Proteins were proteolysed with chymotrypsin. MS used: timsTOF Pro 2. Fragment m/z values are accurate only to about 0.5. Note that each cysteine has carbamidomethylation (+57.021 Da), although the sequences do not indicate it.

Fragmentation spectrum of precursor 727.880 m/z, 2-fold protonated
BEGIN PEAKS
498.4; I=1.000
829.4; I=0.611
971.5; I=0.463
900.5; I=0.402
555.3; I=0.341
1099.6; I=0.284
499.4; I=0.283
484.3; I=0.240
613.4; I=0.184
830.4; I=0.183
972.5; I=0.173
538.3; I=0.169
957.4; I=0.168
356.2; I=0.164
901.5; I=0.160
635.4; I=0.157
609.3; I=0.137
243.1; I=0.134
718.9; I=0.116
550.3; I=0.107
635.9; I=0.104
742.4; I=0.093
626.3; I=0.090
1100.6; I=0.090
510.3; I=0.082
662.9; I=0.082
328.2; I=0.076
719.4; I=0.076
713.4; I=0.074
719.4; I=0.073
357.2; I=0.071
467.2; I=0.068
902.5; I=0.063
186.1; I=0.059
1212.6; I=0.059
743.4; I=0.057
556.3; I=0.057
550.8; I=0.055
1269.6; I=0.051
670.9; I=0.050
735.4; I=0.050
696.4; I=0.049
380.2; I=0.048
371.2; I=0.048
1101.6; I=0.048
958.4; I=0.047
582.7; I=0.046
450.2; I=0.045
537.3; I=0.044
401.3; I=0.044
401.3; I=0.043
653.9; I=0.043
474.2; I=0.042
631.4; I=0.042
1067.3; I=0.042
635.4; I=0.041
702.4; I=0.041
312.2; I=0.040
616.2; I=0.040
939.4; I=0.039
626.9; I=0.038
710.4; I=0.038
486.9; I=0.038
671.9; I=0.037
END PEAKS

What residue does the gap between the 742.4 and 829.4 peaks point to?
Difference 87.0, in line with serine (S) (residue mass 87.0).

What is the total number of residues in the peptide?
Length: 14 residues.

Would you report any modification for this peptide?
No, none to report.

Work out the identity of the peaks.
y3 401.3, y4 498.4, y5 613.4, y6 742.4, y7 829.4, y8 900.5, y9 971.5, y10 1099.6, y10(2+) 550.3, y11 1212.6, y12 1269.6, y12(2+) 635.4, y13(2+) 670.9, b2 186.1, b3 243.1, b4 356.2, b5 484.3, b6 555.3, b7 626.3, b8 713.4, b10 957.4, b5-NH3 467.2, b6-H2O 537.3, b6-NH3 538.3, b7-NH3 609.3, b8-NH3 696.4, b10-H2O 939.4, a4 328.2, precursor-H2O(2+) 718.9, y4 M+1 499.4, b6 M+1 556.3, y6 M+1 743.4, y7 M+1 830.4, y8 M+1 901.5, b10 M+1 958.4, y9 M+1 972.5, y10 M+1 1100.6

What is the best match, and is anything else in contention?
NAGLQAASEDPRLL [99%]

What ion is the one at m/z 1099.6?
m/z 1099.6, ion y10, the last 10 residues (QAASEDPRLL), charge 1+.

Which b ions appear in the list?
b2, b3, b4, b5, b6, b7, b8 and b10.

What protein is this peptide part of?
Retinol-binding protein 3 (RBP3, P10745), residues 373 to 386.

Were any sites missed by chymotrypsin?
The number of missed sites is 2: after L4 and L13.